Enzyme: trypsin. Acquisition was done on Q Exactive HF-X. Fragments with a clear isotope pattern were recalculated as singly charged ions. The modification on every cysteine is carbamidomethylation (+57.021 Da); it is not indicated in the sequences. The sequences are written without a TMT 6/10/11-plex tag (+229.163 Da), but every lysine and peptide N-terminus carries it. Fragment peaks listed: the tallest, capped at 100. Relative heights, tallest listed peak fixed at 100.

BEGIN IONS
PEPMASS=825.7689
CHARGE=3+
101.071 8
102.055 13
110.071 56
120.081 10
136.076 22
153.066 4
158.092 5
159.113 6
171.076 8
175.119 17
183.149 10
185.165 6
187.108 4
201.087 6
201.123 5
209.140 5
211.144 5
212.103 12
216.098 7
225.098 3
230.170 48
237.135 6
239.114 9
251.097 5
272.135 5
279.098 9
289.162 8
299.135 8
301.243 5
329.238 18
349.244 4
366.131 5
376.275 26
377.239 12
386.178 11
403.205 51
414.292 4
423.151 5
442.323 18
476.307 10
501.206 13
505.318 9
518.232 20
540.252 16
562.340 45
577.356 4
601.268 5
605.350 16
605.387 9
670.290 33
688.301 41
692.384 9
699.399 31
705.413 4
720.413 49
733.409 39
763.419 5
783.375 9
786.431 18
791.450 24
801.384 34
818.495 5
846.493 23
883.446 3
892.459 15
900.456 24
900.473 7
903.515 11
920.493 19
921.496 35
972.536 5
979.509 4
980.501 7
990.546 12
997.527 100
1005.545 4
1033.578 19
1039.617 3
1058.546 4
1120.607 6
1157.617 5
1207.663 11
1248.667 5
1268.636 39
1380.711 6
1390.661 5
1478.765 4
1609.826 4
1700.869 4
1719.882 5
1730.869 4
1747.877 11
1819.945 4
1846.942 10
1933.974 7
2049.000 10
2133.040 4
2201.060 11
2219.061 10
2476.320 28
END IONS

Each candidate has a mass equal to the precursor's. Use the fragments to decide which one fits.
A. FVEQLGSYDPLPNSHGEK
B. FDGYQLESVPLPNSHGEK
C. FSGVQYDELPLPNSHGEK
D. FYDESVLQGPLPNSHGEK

Best fit: A
b and y ions with a match: 17 for A, 11 for B, 11 for C and 11 for D.

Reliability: almost certain
Labelled peaks: 997.527 is y7 | 110.071 is immonium H | 230.170 is tag ion | 562.340 is y3 | 733.409 is b4 | 1268.636 is b9 | 699.399 is y4 | 376.275 is y1 | 846.493 is b5 | 136.076 is immonium Y | 786.431 is y5 | 605.350 is b3 | 102.055 is immonium E | 377.239 is b1 | 990.546 is b7 | 903.515 is b6 | 1207.663 is y9 | 476.307 is b2 | 120.081 is immonium F | 505.318 is y2 | 101.071 is immonium Q | 299.135 is internal PNS | 980.501 is y7-NH3 | 900.473 is y6 | 818.495 is a5 | 366.131 is internal SYD | 423.151 is internal GSYD | 972.536 is b7-H2O | 1478.765 is b11 | 705.413 is a4 | 577.356 is a3 | 979.509 is y7-H2O | 349.244 is a1 | 883.446 is y6-NH3